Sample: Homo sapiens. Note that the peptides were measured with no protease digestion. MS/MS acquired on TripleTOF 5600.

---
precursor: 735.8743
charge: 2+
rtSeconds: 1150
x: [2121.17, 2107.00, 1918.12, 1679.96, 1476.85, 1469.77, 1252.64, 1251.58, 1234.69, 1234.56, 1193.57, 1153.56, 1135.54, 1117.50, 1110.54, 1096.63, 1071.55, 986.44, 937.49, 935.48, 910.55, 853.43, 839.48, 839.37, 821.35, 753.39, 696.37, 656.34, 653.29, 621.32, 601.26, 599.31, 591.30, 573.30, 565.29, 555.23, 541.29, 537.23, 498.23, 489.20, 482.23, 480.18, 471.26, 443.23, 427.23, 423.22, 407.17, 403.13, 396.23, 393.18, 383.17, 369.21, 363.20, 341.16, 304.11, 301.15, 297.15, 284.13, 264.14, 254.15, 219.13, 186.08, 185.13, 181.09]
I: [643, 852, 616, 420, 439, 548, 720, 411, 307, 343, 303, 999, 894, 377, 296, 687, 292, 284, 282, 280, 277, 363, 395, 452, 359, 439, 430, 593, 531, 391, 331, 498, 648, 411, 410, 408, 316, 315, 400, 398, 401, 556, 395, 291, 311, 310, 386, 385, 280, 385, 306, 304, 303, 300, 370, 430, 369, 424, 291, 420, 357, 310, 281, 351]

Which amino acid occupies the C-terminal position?
It is threonine (T).

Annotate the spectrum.
- 219.13: y2
- 301.15: b3
- 304.11: int. SES
- 396.23: b4-18
- 471.26: b5
- 599.31: b6
- 621.32: y6
- 656.34: b7
- 753.39: b8
- 937.49: b10
- 1135.54: b12-18
- 1153.56: b12
- 1252.64: b13

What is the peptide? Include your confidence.
* VNSIGQGPPSESVVT | 99%

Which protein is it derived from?
Receptor-type tyrosine-protein phosphatase S (PTPRS, Q13332), residues 405 to 419.

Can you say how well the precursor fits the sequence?
From the calculated m/z, 735.8754, an error of -1.5 ppm follows.

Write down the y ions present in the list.
y2 and y6.